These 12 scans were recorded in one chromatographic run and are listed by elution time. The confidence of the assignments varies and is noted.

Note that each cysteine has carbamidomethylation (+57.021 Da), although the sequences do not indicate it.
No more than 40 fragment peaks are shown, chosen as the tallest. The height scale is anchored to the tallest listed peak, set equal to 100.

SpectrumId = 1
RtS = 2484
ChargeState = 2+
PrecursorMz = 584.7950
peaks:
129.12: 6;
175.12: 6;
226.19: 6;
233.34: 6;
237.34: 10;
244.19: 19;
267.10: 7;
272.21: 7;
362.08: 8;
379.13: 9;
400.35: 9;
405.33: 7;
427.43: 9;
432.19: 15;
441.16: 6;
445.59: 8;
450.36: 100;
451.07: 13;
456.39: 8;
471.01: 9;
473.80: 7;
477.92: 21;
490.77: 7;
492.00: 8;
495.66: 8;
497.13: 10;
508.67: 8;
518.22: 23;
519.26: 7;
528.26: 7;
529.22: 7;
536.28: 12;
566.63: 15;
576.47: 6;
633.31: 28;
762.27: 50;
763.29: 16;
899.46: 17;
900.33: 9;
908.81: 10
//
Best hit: LGVHEDTQNR 98%
Share of listed intensity explained: 53%
Annotated peaks:
- y1, 175.12
- y2-NH3, 272.21
- y7²⁺, 450.36
- y8-H2O²⁺, 490.77
- y4, 518.22
- y4 M+1, 519.26
- y9²⁺, 528.26
- b5, 536.28
- y5, 633.31
- y6, 762.27
- y6 M+1, 763.29
- y7, 899.46
- y7 M+1, 900.33

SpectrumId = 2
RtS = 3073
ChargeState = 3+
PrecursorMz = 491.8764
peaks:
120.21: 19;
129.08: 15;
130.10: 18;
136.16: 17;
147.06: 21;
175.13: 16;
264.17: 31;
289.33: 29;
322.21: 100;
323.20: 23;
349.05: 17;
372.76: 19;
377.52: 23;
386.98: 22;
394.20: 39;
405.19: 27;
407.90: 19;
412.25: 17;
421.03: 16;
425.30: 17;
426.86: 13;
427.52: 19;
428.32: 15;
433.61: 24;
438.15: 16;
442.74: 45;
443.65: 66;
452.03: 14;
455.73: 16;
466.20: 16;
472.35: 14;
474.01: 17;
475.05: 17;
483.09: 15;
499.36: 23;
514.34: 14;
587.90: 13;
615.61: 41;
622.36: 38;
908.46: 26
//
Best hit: no confident match

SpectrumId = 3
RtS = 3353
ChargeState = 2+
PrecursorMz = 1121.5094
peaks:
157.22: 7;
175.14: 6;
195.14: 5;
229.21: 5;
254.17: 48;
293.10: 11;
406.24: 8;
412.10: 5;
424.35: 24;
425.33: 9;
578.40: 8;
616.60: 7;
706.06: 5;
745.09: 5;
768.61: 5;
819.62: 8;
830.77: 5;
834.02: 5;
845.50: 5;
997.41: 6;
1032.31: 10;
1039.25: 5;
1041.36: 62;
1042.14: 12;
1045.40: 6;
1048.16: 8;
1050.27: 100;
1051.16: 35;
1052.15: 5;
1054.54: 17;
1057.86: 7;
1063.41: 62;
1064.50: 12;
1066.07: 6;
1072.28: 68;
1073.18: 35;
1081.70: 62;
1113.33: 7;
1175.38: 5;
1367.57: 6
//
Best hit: none found

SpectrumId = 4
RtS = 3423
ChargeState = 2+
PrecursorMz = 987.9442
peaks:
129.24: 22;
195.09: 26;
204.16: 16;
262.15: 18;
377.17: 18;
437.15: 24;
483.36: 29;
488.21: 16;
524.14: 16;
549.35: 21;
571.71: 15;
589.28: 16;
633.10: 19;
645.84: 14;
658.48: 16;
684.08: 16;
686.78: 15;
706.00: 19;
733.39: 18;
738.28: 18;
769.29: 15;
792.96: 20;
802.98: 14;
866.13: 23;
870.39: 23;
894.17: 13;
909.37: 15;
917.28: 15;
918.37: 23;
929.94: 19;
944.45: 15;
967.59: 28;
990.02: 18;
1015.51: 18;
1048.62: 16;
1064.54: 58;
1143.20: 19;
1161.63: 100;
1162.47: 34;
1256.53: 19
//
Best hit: S[Phospho]KTSAQMPPPHENIDDK 60%; or SKTS[Phospho]AQMPPPHENIDDK 25%; or SKT[Phospho]SAQMPPPHENIDDK 15%
Too few site-determining ions to place the modification firmly.
Annotated peaks (top candidate):
- y1-H2O, 129.24
- y2, 262.15
- y3, 377.17
- y6, 733.39
- b16-H3PO4²⁺, 866.13
- y7, 870.39
- y8, 967.59
- y9, 1064.54
- y10, 1161.63
- y10 M+1, 1162.47

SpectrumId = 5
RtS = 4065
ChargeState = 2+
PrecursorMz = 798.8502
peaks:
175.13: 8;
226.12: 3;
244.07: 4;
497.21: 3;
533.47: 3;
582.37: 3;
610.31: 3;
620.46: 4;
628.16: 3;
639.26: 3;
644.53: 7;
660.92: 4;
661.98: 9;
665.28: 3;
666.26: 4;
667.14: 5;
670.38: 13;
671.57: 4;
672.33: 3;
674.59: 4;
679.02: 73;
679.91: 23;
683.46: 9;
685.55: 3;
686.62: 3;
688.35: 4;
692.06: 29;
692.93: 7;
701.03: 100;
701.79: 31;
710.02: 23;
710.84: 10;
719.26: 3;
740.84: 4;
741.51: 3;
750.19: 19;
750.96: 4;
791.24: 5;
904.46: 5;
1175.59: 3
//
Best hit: S[Phospho]RTTS[Phospho]LGNSGSTIR 25%; or S[Phospho]RT[Phospho]TSLGNSGSTIR 20%; or SRT[Phospho]TS[Phospho]LGNSGSTIR 15%; or S[Phospho]RTT[Phospho]SLGNSGSTIR 10%
Too few site-determining ions to place the modification firmly.
Annotated peaks (top candidate):
- y1, 175.13
- b2-H3PO4, 226.12
- y5, 533.47
- y6, 620.46
- a5, 665.28
- y13-H3PO4²⁺, 666.26
- precursor-H3PO4²⁺, 750.19
- y8, 791.24
- y9, 904.46
- y12-H3PO4, 1175.59

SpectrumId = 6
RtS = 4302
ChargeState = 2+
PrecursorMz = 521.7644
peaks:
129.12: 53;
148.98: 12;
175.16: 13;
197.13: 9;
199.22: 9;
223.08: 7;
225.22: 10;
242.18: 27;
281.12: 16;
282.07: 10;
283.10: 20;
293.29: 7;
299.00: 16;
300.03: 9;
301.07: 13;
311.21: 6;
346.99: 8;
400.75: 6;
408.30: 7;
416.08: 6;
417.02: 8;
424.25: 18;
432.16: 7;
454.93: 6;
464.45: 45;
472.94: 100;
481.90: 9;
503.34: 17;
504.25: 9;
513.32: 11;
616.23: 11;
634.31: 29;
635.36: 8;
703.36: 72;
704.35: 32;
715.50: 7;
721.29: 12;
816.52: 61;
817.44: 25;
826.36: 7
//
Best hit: KLS[Phospho]MSQLR 98%
Share of listed intensity explained: 54%
Annotated peaks:
- y1, 175.16
- b2-NH3, 225.22
- b2, 242.18
- b3-H3PO4, 311.21
- y3, 416.08
- precursor-H3PO4²⁺, 472.94
- y4, 503.34
- y5, 634.31
- y5 M+1, 635.36
- y6-H3PO4, 703.36
- y6-H3PO4 M+1, 704.35
- y7-H3PO4, 816.52
- y7-H3PO4 M+1, 817.44

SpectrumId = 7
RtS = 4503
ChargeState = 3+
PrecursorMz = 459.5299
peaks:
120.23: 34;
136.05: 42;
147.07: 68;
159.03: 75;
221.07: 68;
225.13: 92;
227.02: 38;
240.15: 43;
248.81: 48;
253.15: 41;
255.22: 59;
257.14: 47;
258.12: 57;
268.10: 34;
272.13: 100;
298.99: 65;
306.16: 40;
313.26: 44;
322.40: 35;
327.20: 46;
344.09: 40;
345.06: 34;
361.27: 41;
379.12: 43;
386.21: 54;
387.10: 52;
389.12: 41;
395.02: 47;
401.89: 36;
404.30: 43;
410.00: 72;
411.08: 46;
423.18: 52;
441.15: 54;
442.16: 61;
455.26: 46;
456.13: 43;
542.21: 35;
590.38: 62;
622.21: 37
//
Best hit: no peptide assigned

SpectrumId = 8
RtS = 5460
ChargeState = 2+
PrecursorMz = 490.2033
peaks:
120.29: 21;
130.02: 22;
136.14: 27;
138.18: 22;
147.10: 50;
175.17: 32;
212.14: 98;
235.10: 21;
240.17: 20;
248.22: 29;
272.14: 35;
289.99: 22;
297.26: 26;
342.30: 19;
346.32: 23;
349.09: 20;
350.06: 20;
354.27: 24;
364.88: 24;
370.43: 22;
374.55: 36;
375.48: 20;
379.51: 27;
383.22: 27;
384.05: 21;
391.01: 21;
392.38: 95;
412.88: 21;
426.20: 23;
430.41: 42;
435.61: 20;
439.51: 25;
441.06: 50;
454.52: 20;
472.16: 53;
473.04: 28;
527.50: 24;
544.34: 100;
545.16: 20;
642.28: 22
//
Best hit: none found

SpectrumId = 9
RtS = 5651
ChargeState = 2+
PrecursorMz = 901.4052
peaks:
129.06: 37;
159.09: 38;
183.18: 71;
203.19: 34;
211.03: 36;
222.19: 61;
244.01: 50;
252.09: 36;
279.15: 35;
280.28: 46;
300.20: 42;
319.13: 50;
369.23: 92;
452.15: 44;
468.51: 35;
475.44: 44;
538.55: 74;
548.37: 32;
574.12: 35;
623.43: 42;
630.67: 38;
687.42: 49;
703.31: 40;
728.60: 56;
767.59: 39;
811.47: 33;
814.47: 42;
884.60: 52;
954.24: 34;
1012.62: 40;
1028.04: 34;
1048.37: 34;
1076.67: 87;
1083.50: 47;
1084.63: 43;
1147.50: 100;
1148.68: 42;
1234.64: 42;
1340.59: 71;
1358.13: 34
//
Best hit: SSM[Oxidation]CERPIVASTS[Phospho]PIA 80%
Annotated peaks:
- y2, 203.19
- y3, 300.20
- y4-H3PO4, 369.23
- b6, 767.59
- y14²⁺, 814.47
- b9, 1076.67
- b10, 1147.50
- b10 M+1, 1148.68
- b11, 1234.64

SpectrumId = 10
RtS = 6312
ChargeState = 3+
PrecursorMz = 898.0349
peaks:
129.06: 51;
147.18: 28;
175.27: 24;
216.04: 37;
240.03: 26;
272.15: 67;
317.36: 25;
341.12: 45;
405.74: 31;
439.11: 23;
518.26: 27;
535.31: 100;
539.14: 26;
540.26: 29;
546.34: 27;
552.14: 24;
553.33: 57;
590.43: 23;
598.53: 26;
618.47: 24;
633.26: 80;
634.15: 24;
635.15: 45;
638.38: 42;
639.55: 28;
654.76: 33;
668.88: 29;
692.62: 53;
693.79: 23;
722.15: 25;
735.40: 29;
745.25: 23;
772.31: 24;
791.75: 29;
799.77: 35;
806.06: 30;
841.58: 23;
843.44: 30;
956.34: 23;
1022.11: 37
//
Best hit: SSSSTSLNSHS[Phospho]PLMTAM[Oxidation]EDPPS[Phospho]PR 35%; or S[Phospho]SSSTSLNSHSPLMTAM[Oxidation]EDPPS[Phospho]PR 10%; or SS[Phospho]SSTSLNSHSPLMTAM[Oxidation]EDPPS[Phospho]PR 5%; or SSSS[Phospho]TSLNSHSPLMTAM[Oxidation]EDPPS[Phospho]PR 5%
Too few site-determining ions to place the modification firmly.
Annotated peaks (top candidate):
- a2, 147.18
- y1 or b2, 175.27
- y2, 272.15
- y5²⁺, 317.36
- y3-H3PO4, 341.12
- y3, 439.11
- y4-H2O, 518.26
- y5-H3PO4, 535.31
- y5, 633.26
- y5 M+1, 634.15
- b15²⁺, 799.77
- y17²⁺, 1022.11

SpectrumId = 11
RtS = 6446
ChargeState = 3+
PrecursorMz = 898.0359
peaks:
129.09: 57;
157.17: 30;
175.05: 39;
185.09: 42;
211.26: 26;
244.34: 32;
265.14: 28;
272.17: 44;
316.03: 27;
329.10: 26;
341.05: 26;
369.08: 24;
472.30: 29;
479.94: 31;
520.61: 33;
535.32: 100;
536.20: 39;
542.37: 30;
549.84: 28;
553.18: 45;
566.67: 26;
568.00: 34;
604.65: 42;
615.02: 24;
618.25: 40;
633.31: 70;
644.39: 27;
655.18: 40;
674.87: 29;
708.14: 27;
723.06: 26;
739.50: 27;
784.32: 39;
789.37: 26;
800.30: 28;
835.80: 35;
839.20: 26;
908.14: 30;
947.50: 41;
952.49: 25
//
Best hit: SSSSTSLNSHSPLMT[Phospho]AM[Oxidation]EDPPS[Phospho]PR 20%; or S[Phospho]SSSTSLNSHSPLM[Oxidation]TAMEDPPS[Phospho]PR 15%; or SSSSTSLNSHS[Phospho]PLM[Oxidation]TAMEDPPS[Phospho]PR 15%; or SS[Phospho]SSTSLNSHSPLM[Oxidation]TAMEDPPS[Phospho]PR 10%
Too few site-determining ions to place the modification firmly.
Annotated peaks (top candidate):
- b2 or y1, 175.05
- y2, 272.17
- y5-H3PO4, 535.32
- y4, 536.20
- y5, 633.31
- y13-H2O²⁺, 800.30
- b17²⁺, 908.14

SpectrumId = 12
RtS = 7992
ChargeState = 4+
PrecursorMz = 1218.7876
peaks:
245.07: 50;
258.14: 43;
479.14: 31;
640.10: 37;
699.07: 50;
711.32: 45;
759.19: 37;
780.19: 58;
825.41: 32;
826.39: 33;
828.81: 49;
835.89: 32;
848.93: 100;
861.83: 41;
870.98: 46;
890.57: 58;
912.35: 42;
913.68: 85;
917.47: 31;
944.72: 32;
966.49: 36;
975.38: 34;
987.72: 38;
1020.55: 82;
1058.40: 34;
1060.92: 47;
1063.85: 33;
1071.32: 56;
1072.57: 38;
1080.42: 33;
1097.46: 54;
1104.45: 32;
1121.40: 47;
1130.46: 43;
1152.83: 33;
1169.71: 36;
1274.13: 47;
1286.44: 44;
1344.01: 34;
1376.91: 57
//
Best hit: no confident match

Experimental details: Sample source (organism): Saccharomyces cerevisiae. Enzyme: trypsin. Instrument: Orbitrap Fusion Lumos. Fragment tolerance: 0.5 m/z.